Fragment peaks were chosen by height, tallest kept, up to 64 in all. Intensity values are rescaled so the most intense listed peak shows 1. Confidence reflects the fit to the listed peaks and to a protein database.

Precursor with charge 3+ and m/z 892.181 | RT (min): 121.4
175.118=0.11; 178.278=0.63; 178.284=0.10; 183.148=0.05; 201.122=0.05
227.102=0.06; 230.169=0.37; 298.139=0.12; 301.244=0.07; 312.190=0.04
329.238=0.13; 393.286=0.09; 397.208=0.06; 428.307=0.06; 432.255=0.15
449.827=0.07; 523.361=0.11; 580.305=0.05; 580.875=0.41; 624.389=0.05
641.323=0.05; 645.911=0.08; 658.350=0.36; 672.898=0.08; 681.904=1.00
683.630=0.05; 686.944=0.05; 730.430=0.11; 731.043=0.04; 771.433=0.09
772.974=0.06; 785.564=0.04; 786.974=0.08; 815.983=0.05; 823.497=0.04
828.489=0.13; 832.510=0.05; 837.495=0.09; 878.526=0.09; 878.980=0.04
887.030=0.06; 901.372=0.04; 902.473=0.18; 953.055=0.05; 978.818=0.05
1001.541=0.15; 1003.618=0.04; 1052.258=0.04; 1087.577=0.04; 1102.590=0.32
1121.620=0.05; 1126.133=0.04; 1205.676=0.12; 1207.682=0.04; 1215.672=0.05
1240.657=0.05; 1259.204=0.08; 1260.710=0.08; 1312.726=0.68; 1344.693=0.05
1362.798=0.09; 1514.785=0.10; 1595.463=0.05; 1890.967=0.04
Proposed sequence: [+229.1629]-VVK[+229.1629]LFDSDPITVMIPEAVSR 99%
Calculated monoisotopic mass: 2673.5181 Da | Intensity explained: 71% | Bonds covered: 16 of 19 | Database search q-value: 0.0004 | Protein: Clusterin (CLU, P25473) | Position in protein: 402-421 | Measured neutral mass: 2673.521 Da
Assignments: 175.118 y1; 432.255 y4; 658.350 y6; 771.433 y7; 902.473 y8; 1001.541 y9; 1102.590 y10; 1215.672 y11; 1312.726 y12; 1514.785 y14; 329.238 b1; 428.307 b2; 785.564 b3; 393.286 b3^2; 449.827 b4^2; 523.361 b5^2; 580.875 b6^2; 624.389 b7^2; 1362.798 b8; 681.904 b8^2; 730.430 b9^2; 786.974 b10^2; 837.495 b11^2; 887.030 b12^2; 641.323 y6-NH3; 672.898 b8-H2O^2; 828.489 b11-H2O^2; 301.244 a1; 201.122 TV internal; 227.102 PE internal; 298.139 PEA internal; 312.190 PIT internal; 397.208 PEAV internal; 230.169 tag ion

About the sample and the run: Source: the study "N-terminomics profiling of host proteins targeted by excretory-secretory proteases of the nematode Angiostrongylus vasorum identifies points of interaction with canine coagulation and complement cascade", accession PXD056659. Species listed for the study: Canis lupus familiaris and Angiostrongylus vasorum. Experimental condition: material: serum; health: healthy; tmt channels: Angiostrongylus vasorum ESP-treated and PBS control, 5 dogs each; extract: post-polymer N-terminal peptides (TAILS). Enzyme used for proteolysis: trypsin. Mass spectrometer: Orbitrap Fusion Lumos. Fragmentation method: HCD.